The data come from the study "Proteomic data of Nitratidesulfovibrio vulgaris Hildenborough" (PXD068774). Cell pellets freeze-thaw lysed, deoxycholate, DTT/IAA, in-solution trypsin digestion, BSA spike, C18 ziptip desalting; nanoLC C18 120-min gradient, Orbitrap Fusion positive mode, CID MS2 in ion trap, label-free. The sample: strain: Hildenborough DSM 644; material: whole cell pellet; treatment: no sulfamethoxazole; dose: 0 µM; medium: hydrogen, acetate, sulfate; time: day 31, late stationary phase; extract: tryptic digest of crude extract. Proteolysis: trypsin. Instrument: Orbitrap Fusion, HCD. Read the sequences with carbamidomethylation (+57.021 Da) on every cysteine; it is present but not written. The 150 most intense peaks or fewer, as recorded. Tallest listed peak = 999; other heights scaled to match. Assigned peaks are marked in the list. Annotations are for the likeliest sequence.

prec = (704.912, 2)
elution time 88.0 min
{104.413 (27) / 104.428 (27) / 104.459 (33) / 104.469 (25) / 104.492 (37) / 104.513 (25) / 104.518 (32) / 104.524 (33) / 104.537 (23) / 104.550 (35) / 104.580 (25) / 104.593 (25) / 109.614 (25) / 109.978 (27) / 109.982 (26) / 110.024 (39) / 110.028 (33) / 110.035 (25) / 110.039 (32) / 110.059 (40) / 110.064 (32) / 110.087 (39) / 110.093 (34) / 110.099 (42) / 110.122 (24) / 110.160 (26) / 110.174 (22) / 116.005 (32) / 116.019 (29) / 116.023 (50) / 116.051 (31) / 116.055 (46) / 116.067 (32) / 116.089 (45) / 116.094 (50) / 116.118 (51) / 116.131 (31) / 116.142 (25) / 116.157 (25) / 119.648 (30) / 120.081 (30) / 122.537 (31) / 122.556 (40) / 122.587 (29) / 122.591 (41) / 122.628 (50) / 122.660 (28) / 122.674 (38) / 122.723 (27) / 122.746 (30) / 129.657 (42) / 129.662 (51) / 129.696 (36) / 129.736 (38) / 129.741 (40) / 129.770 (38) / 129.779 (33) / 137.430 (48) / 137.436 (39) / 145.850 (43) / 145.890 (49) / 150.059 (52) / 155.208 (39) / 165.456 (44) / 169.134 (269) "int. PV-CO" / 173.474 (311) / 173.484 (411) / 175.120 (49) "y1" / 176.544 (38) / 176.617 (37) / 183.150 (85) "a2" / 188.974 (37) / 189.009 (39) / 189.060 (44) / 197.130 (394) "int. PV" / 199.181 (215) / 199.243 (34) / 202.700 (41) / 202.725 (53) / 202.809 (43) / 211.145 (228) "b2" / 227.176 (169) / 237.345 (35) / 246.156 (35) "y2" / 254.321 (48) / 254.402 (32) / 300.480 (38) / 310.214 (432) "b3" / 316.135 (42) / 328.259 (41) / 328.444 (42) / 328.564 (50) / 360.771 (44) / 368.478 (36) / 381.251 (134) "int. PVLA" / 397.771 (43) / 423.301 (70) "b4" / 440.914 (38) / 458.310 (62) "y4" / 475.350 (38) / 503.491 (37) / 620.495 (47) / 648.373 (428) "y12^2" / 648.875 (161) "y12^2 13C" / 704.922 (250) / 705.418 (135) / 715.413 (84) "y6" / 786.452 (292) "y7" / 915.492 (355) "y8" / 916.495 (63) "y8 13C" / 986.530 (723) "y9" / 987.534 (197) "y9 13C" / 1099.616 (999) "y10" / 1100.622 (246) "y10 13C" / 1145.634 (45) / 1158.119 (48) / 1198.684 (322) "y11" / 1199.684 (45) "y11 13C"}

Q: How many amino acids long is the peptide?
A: 13 residues.

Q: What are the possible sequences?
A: IPVLAEAQEVIAR (prob. 0.99)

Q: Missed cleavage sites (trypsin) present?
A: Zero missed sites.

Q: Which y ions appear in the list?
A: y1, y2, y4, y6, y7, y8, y9, y10, y11 and y12.

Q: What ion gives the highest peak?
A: The annotation at m/z 1099.616 is y10, which stands for the last 10 residues (LAEAQEVIAR), charge 1+.

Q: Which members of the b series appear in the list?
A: b2, b3 and b4.